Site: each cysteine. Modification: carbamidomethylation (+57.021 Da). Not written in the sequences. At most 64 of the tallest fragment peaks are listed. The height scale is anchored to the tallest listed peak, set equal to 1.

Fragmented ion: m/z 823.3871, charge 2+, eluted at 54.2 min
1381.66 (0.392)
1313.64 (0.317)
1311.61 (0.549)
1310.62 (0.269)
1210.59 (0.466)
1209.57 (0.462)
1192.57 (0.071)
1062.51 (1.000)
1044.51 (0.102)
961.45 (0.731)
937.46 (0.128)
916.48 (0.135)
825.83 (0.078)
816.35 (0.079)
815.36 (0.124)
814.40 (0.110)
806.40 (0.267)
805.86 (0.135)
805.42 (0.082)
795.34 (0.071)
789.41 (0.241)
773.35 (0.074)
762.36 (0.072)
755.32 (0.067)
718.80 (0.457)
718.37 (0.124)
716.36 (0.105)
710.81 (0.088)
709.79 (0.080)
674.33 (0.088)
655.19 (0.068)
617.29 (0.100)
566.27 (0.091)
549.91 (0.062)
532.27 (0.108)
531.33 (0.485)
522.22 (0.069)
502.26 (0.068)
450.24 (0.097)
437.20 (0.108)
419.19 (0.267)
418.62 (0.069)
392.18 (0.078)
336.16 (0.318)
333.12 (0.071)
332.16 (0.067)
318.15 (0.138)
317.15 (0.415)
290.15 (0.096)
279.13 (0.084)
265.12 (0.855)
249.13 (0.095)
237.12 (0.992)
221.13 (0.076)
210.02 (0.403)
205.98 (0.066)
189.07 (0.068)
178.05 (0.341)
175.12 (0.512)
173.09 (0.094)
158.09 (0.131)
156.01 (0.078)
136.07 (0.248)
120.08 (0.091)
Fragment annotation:
m/z 175.12: y1 +R
m/z 290.15: y2 +D
m/z 419.19: y3 +E
m/z 532.27: y4 +L
m/z 718.37: y6 +SV
m/z 789.41: y7 +A
m/z 961.45: y9 +GD
m/z 1062.51: y10 +T
m/z 1209.57: y11 +F
m/z 1310.62: y12 +T
m/z 1381.66: y13 +A
m/z 265.12: b2 +TY
m/z 336.16: b3 +A
m/z 437.20: b4 +T
m/z 158.09: y1-NH3
m/z 1044.51: y10-H2O
m/z 318.15: b3-H2O
m/z 566.27: b5-H2O
m/z 237.12: a2
m/z 173.09: internal AT
m/z 221.13: internal TF-CO
m/z 249.13: internal TF
m/z 120.08: F immonium
m/z 136.07: Y immonium
Sequences that fit:
  TYATFTGDASVLEDR [99%]
Modifications: none
Calculated monoisotopic mass: 1644.7631 Da
Error: -2.1 ppm
Cleavages seen: 11 of 14
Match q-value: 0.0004
Protein: C-phycocyanin beta subunit (cpcB, Q54714)
Protein positions: 94-108
Order taken from the database: T1-Y2, G7-D8, S10-V11

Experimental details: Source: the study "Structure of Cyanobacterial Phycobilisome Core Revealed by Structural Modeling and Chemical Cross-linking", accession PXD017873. The specimen is from Synechocystis sp. PCC 6803 substr. GT-S. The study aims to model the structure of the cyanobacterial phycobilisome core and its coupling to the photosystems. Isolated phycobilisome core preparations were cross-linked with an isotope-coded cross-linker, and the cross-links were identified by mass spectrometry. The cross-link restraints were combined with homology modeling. Experimental condition: treatment: BS3 chemical cross-linking. Proteins were digested with trypsin. Mass spectrometer: Q Exactive HF.